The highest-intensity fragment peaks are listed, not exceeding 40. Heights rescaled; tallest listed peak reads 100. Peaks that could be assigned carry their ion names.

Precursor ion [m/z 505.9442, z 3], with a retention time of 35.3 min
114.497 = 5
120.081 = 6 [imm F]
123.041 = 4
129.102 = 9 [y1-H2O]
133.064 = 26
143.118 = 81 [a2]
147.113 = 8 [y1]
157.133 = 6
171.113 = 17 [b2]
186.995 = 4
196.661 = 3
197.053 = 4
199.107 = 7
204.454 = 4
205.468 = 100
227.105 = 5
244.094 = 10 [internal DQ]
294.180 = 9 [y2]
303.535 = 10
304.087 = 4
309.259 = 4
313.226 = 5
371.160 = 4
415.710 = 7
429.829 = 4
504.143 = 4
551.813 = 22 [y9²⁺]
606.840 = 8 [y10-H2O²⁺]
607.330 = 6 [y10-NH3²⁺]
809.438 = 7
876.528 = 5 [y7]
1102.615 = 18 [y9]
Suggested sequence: GLDQPELLRAEFK
Match confidence: 0.90
Formula: C68H110N18O21
Calculated mass: 1514.8093 Da
Error: +1.0 ppm
Explained intensity: 48%
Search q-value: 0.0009
Protein match: Phosphoenolpyruvate synthase (ppsA, P42850)
Position in protein: 621-633
Precursor neutral mass: 1514.811 Da
Order taken from the database: G1-L2, D3-Q4, P5-E6, L7-E11

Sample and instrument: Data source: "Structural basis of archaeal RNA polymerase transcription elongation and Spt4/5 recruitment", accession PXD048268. The sample under study is from Pyrococcus furiosus. Sample conditions: material: His-tag affinity eluate from cell lysate; genotype: His-tagged rpoD (RNA polymerase subunit D); treatment: pulldown bait: His-tagged RNA polymerase; time: 12 hours growth; medium: half-strength SME with yeast extract, peptone, pyruvate; setting: 95 °C, anaerobic. Digest: trypsin. Recorded on Q Exactive HF.